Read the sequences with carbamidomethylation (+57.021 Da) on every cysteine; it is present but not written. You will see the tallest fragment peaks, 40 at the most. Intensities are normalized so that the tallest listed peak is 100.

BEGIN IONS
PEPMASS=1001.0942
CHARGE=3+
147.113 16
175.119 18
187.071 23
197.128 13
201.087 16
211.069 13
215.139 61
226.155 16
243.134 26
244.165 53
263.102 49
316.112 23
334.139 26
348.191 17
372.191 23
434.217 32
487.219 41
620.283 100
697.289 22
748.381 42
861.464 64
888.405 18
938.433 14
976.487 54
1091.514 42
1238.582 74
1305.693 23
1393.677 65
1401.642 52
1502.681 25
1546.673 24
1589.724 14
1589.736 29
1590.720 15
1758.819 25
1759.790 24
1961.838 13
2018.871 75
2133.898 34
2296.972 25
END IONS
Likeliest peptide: ELFDAEYDGGEGESTYFDDLKGEMQR
Match probability: 0.99
Modified residues: none; Molecular formula: C129H185N31O50S; Theoretical neutral mass: 3000.2607 Da; Backbone bonds with an ion: 17 of 25; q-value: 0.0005; Source protein: BMS1, ribosome biogenesis factor (Bms1, G3HKS8); Position in protein: 828-853; Organism: Cricetulus griseus
Ion assignments: 175.12 is y1, 187.07 is int. DA, 201.09 is int. AE, 215.14 is a2, 243.13 is b2, 263.10 is int. FD, 316.11 is int. DAE, 334.14 is int. FDA, 372.19 is b3-H2O, 434.22 is y3, 487.22 is b4-H2O, 620.28 is y5, 748.38 is y6, 861.46 is y7, 888.41 is y15++, 976.49 is y8, 1091.51 is y9, 1238.58 is y10, 1401.64 is y11, 1502.68 is y12, 1589.72 is y13, 1590.72 is y13 13C, 1961.84 is y17, 2018.87 is y18, 2133.90 is y19, 2296.97 is y20

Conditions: The analysed material came from Cricetulus griseus. Sample conditions: strain: CHO cells; material: cells; extract: membrane fraction. Protease used: trypsin. The experiment used Q Exactive HF as its mass spectrometer. Processing: isotope clusters collapsed and converted to charge 1; other peaks left as measured.